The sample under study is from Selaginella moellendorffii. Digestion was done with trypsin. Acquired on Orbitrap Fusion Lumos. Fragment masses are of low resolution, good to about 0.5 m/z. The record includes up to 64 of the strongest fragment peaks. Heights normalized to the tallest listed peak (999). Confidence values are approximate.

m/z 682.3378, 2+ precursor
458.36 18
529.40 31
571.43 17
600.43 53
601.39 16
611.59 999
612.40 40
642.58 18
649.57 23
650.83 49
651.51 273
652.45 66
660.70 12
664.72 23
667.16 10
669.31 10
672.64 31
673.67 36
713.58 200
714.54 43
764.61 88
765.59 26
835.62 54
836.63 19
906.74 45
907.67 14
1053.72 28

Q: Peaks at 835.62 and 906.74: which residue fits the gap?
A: The separation is 71.12, consistent with alanine (A) at residue mass 71.04.

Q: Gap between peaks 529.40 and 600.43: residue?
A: Subtraction gives 71.03, which matches the residue mass of alanine (A) (71.04).

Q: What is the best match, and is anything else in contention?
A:
1) AAPAM[+15.9949]AALPSYER | 99%

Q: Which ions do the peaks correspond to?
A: 458.36 b5+ | 529.40 b6+ | 600.43 b7+ | 601.39 b7+ 13C | 611.59 y11++ | 651.51 y5+ | 652.45 y5+ 13C | 673.67 prec-H2O++ | 713.58 b8+ | 714.54 b8+ 13C | 764.61 y6+ | 765.59 y6+ 13C | 835.62 y7+ | 836.63 y7+ 13C | 906.74 y8+ | 907.67 y8+ 13C | 1053.72 y9+

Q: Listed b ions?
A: b5, b6, b7 and b8.